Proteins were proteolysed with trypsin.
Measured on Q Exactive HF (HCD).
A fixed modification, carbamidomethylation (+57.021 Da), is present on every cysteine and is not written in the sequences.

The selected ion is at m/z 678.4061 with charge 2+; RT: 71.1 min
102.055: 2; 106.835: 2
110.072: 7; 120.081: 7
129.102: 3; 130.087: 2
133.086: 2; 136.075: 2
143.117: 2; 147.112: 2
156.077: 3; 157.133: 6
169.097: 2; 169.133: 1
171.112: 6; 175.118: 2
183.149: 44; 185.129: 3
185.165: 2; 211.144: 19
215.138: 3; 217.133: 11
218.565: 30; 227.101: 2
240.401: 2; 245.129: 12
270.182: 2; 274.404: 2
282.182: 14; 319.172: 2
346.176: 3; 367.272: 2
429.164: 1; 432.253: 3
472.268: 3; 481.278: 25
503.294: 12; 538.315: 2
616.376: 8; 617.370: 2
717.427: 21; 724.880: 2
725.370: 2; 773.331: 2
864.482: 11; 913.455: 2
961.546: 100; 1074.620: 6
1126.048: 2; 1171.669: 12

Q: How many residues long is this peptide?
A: The peptide is 13 residues long.

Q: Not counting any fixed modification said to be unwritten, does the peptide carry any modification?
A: No modifications to list.

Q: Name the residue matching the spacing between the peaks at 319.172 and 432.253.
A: Subtraction gives 113.081, which matches the residue mass of leucine or isoleucine (L/I) (113.084).

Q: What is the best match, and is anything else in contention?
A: LAPLPFTLALSGR
Confidence: very strong

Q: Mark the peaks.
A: 175.118 -> y1; 319.172 -> y3; 432.253 -> y4; 503.294 -> y5; 616.376 -> y6; 717.427 -> y7; 864.482 -> y8; 961.546 -> y9; 481.278 -> y9^2+; 1074.620 -> y10; 1171.669 -> y11; 185.129 -> b2; 282.182 -> b3; 472.268 -> y9-H2O^2+; 157.133 -> a2; 169.097 -> internal AP; 183.149 -> internal PL-CO; 211.144 -> internal PL; 215.138 -> internal TL; 217.133 -> internal PF-CO; 245.129 -> internal PF; 346.176 -> internal PFT; 120.081 -> immonium F